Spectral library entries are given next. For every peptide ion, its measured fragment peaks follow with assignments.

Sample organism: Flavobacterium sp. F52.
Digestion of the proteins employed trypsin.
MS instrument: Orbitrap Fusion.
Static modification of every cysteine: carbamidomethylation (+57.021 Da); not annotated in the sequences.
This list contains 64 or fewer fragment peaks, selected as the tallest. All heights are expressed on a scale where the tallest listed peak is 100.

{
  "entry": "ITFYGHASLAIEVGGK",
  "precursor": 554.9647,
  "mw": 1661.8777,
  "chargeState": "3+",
  "mzs": [222.1259,261.1563,283.1414,314.1582,362.2047,385.6008,421.6791,429.1967,431.5272,452.3290,454.1120,460.1857,471.7378,479.6742,481.7561,488.2274,490.2744,502.2286,535.3042,541.9189,542.8135,548.9436,549.1949,549.2959,562.3077,569.8127,573.6227,577.2781,580.3102,587.3424,596.7567,602.3514,611.2933,622.3114,629.3026,636.2877,642.3376,643.3334,643.7391,650.2491,651.3443,661.3231,663.2935,666.8279,667.3392,673.3859,685.4272,688.3912,700.3447,700.8290,709.3566,710.3512,717.2901,723.9448,724.8762,749.8265,766.9070,767.8667,775.4021,780.3871,786.4702,847.8299,873.4937,946.5209],
  "intensities": [5.8,9.6,5.8,5.6,7.9,6.5,6.0,7.8,5.7,6.5,6.3,5.9,7.5,6.4,6.5,6.6,8.1,8.3,6.2,5.6,13.0,8.4,5.4,16.9,8.8,20.4,8.9,7.0,8.3,5.7,7.0,9.0,5.4,7.1,5.5,6.7,5.6,6.4,10.2,5.6,56.1,7.2,8.0,5.8,5.9,5.8,7.3,7.9,5.8,5.7,10.0,8.8,6.8,7.9,100.0,6.0,17.0,5.8,90.1,8.7,8.0,5.9,11.9,8.3],
  "label": ["","y3","","","b3","","","","","","","","","","","","","","","","","","","prec-NH3+++","","y12++","","","","","","y6","","","","","y13-H2O++","b12-H2O++","","","y13++","","","","","y7","","","","","","","","","y14++","","","","y15++","","y8","","y9",""]
}
Confidence in the match: firm, 99%

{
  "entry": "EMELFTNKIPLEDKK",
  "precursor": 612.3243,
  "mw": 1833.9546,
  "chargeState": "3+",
  "mzs": [261.0927,275.2077,333.6776,342.1291,365.2103,372.1216,390.2177,455.2133,457.2167,457.2286,457.2760,458.2047,473.2343,473.2464,473.2596,474.2319,485.2053,485.7997,488.2309,488.7390,491.2599,519.2673,520.2886,525.9652,529.7571,531.7684,539.7784,543.3188,560.7770,569.2678,582.3178,583.3041,585.3345,593.3430,593.8402,602.2615,604.3423,606.3186,606.6564,632.2682,632.3593,650.2790,657.8696,666.3402,666.8763,667.3769,711.3993,714.9082,715.3025,723.4189,723.9188,729.4102,730.8683,733.3273,779.4282,787.9393,788.4411,806.8800,806.8856,807.3871,842.4965,854.4467,863.4331,1088.5399],
  "intensities": [5.3,4.5,3.3,3.4,17.3,13.4,3.9,3.8,3.6,2.9,2.7,2.4,2.8,4.3,3.7,4.8,12.1,6.1,2.7,2.7,8.2,4.2,3.2,2.6,2.6,2.8,2.9,3.5,3.2,4.0,3.5,8.8,3.9,10.6,17.6,2.5,10.1,4.2,9.7,4.7,5.9,2.7,3.1,17.8,31.2,35.9,2.4,3.4,7.9,11.4,12.1,100.0,3.2,5.0,3.5,21.5,37.2,5.0,6.0,7.1,4.1,3.4,4.9,4.1],
  "label": ["b2","y2","","","y6++","b3-H2O","","int(PLED)","","","int(TNKI)","","","","","","b4-H2O","y8++","b8-H2O++","","int(FTNK)","","","","","","","","","","","int(PLEDK)","","y10++","","","","prec-H2O+++","","b5-H2O","y5","b5","y11-H2O++","","y11++","y11++ isotope","y6-H2O","y12-NH3++","","y12++","y12++ isotope","y6","","b6-H2O","y13-NH3++","y13++","y13++ isotope","","","","y7","","","b9-H2O"]
}
Confidence in the match: firm, 99%